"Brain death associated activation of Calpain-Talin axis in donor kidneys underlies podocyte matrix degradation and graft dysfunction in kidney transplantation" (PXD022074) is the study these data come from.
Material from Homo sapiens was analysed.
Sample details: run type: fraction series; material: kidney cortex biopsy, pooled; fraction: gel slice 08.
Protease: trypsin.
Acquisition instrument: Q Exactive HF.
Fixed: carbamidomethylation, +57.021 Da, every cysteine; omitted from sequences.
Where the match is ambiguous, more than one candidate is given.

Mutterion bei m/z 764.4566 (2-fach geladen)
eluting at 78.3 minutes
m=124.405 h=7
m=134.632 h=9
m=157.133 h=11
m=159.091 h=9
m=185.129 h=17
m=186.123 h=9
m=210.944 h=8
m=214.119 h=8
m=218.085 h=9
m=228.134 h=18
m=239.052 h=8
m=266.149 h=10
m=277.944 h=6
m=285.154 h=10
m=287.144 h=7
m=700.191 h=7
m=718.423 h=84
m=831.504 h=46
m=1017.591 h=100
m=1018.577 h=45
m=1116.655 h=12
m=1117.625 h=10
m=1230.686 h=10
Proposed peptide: ALINVWIPSVFLR
Conf.: firm
Calculated monoisotopic mass: 1526.8973 Da
Error: +0.9 ppm
Matched intensity: 70%
Organism: Homo sapiens
Observed mass: 1526.899 Da
Order not shown by the fragments: A1-L2, P8-R13
Ions assigned: 1017.591 y8, 718.423 y6, 831.504 y7, 228.134 int(IN), 185.129 b2, 1116.655 y9, 157.133 a2, 1230.686 y10, 186.123 int(NV-CO), 159.091 immonium W, 214.119 int(NV)